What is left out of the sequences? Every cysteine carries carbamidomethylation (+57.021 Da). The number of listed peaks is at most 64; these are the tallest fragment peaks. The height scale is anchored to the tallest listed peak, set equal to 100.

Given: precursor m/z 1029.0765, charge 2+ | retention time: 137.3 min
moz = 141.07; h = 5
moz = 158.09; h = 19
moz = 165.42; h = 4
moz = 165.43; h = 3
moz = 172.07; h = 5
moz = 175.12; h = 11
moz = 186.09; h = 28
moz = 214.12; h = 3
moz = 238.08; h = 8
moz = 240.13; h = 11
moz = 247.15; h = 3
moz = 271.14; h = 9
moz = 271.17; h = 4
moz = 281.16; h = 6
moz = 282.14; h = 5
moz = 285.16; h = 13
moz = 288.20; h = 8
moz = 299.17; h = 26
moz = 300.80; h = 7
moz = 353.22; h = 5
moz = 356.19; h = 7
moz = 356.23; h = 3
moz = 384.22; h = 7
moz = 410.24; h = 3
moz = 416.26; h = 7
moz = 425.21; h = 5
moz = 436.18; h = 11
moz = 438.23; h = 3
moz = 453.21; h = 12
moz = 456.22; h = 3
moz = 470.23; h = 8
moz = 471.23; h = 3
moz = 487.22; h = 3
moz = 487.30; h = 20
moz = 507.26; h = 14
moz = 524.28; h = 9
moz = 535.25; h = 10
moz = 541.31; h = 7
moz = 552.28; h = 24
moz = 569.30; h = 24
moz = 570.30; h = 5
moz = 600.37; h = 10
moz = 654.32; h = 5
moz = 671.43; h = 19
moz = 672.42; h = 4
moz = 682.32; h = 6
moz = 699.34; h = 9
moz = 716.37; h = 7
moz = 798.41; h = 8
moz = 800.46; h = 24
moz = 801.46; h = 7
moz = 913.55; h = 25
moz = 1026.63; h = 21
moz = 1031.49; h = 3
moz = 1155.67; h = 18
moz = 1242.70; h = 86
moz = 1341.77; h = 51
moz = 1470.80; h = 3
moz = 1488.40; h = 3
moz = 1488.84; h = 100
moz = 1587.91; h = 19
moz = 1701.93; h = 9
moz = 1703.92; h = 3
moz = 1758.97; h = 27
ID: NALGNVFVSELLEALAQLR, 0.99
Chemical formula: C92H153N25O28
Calculated mass: 2056.1317 Da
Cleavages seen: 15 of 18
Species: Rattus norvegicus
Measured neutral mass: 2056.138 Da
Order not shown by the fragments: N1-A2, E13-L15
Annotated peaks:
175.12,y1
288.20,y2
416.26,y3
487.30,y4
800.46,y7
913.55,y8
1026.63,y9
1155.67,y10
1242.70,y11
1341.77,y12
1488.84,y13
1587.91,y14
1758.97,y16
186.09,b2
299.17,b3
356.19,b4
470.23,b5
569.30,b6
716.37,b7
281.16,b3-H2O
282.14,b3-NH3
453.21,b5-NH3
552.28,b6-NH3
699.34,b7-NH3
798.41,b8-NH3
158.09,a2
271.17,a3
541.31,a6
172.07,GN internal
214.12,NV internal
247.15,VF internal
271.14,GNV internal
285.16,LGN internal
384.22,LGNV internal

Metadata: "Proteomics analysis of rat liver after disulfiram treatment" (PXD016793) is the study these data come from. Species sampled: Rattus norvegicus. The sample: strain: Sprague-Dawley; material: liver; treatment: disulfiram; dose: 100 mg/kg body weight; medium: standard diet; time: 12 weeks. The digestion used trypsin. Fragmentation by HCD; spectra measured on Q Exactive.